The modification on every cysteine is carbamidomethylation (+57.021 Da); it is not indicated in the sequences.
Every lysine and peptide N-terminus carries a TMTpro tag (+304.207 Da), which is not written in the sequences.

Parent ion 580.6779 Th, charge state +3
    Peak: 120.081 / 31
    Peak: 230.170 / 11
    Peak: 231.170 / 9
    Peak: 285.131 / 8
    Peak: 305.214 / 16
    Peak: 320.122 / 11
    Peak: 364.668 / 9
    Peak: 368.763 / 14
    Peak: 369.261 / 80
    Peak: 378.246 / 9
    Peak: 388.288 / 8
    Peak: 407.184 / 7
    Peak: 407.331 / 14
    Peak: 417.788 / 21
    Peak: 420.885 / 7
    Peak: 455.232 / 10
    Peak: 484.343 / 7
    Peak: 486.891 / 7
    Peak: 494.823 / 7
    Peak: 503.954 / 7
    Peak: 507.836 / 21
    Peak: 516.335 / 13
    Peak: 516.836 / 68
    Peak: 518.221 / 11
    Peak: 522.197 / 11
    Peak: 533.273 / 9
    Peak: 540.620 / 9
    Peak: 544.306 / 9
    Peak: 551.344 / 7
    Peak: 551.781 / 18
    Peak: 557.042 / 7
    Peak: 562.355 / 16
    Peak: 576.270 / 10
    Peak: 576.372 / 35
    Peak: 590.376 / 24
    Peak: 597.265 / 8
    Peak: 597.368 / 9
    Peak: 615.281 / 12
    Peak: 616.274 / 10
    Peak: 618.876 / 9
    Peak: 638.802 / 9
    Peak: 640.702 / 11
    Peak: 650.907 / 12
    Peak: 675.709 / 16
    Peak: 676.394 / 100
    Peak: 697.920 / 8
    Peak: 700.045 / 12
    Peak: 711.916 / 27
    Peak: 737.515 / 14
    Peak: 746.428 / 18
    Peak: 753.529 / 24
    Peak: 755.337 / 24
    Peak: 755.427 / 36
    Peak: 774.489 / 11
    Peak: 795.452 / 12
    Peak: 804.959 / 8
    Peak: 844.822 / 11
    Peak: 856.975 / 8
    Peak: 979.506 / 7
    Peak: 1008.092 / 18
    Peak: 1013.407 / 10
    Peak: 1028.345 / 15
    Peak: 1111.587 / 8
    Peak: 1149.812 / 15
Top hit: KPPTFGDASVI
Estimated confidence: 0.99
Calculated monoisotopic mass: 1739.0115 Da; Precursor mass error: +0.2 ppm; Share of listed intensity explained: 48%; Backbone bonds with an ion: 9 of 10; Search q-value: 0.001; Cleavage: one end was not made by the enzyme; Order not fixed by the main ion series: P3-T4
Annotation: immonium F = 120.081 | y2 = 231.170 | tag ion = 305.214 | internal FGD = 320.122 | b1^2 = 369.261 | b2^2 = 417.788 | b4-18^2 = 507.836 | b4^2 = 516.836 | internal PTFGD = 518.221 | b5^2 = 590.376 | b6^2 = 618.876 | b7^2 = 676.394 | b8^2 = 711.916 | b1 = 737.515 | b9-18^2 = 746.428 | b9^2 = 755.427 | b10^2 = 804.959

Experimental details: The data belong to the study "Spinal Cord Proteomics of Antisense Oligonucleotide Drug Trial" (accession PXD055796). The sample under study is from Homo sapiens. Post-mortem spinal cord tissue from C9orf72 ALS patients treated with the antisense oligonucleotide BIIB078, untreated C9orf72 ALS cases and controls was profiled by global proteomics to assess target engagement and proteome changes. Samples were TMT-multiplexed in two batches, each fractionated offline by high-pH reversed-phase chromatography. Sample details: run type: fraction series; material: spinal cord tissue; extract: high-pH reversed-phase peptide fraction; fraction: 06. For digestion, trypsin was used. Acquisition: HCD on Orbitrap Astral.